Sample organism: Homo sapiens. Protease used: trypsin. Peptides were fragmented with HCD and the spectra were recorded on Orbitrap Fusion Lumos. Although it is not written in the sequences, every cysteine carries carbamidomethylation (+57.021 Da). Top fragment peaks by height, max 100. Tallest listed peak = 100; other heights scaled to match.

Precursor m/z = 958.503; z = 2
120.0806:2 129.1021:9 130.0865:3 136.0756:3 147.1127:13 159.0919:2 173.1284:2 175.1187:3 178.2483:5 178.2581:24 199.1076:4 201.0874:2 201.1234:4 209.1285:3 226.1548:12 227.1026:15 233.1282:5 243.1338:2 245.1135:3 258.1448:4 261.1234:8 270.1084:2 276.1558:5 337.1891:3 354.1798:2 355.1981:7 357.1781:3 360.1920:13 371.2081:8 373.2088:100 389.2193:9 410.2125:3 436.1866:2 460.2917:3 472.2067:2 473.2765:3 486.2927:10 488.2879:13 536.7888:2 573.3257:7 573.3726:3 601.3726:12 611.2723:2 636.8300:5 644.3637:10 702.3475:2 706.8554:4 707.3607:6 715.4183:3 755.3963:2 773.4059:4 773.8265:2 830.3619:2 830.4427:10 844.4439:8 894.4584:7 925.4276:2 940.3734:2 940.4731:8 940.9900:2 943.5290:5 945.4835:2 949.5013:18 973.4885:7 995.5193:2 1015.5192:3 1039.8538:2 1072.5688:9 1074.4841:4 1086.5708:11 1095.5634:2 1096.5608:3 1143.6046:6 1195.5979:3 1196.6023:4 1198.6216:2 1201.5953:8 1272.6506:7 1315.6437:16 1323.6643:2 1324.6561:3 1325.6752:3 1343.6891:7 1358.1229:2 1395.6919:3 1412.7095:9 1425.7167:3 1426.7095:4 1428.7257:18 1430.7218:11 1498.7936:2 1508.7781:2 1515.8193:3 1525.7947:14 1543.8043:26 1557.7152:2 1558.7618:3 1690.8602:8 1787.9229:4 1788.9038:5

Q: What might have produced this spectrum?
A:
1) KPYVLNDLEAEASLPEK - 99%

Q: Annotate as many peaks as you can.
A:
ion	m/z
y1-H2O+	129.10
y1-NH3+	130.09
imm. Y	136.08
y1+	147.11
int SL-CO	173.13
int PE-CO	199.11
int EA	201.09
int SL	201.12
b2-NH3+	209.13
b2+	226.15
int PE	227.10
int PY-CO	233.13
int LE	243.13
y2-H2O+	258.14
int PY	261.12
y2+	276.16
y3-H2O+	355.20
int PYV	360.19
b3-H2O+	371.21
y3+	373.21
b3+	389.22
a4+	460.29
int NDLE	472.21
int PYVL	473.28
y4+	486.29
b4+	488.29
b9++	536.79
y5+	573.33
b5+	601.37
b11++	636.83
y6+	644.36
int PYVLND	702.35
b13-H2O++	706.86
b13-H2O++ M+1	707.36
b6+	715.42
y7-H2O+	755.40
y7+	773.41
b7+	830.44
y8+	844.44
y16++	894.46
b8+	943.53
p-H2O++	949.50
y9+	973.49
b9+	1072.57
y10+	1086.57
b10+	1143.60
y11+	1201.60
b11+	1272.65
y12+	1315.64
b12-H2O+	1325.68
b12+	1343.69
b13-H2O+	1412.71
y13+	1428.73
b13+	1430.72
a14+	1515.82
b14-H2O+	1525.79
b14+	1543.80
y15+	1690.86
y16+	1787.92

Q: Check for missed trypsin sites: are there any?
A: None were missed.